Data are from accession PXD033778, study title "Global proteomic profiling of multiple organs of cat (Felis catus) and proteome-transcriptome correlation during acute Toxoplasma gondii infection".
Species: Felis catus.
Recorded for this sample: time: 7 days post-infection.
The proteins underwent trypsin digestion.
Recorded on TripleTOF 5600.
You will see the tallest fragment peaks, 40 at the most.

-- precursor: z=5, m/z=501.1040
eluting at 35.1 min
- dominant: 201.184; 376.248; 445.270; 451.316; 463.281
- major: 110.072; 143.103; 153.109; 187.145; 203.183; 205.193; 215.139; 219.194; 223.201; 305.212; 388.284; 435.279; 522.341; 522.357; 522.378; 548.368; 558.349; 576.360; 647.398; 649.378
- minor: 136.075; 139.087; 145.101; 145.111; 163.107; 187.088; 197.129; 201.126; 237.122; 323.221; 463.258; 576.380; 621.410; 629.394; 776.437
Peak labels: 187.145 internal IT-28, 197.129 internal IT-18, 215.139 internal IT, 305.212 whole tag, 376.248 b1, 435.279 a2, 445.270 b2-18, 451.316 y1, 463.281 b2, 522.357 y2, 548.368 a3, 558.349 b3-18, 576.360 b3, 629.394 b4-18, 647.398 b4, 649.378 internal TDK[iTRAQ8plex], 776.437 b5
ID: [iTRAQ8plex]-ASLAETDK[iTRAQ8plex]ITLEVAK[iTRAQ8plex], 99%
Modifications: an iTRAQ 8-plex tag on the N-terminus, an iTRAQ 8-plex tag on K8 and an iTRAQ 8-plex tag on K15
Theoretical neutral mass: 2500.4880 Da
Intensity explained: 56%
Cleavages seen: 7 of 14
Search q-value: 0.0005
Neutral mass: 2500.484 Da
Order not fixed by the main ion series: T6-V13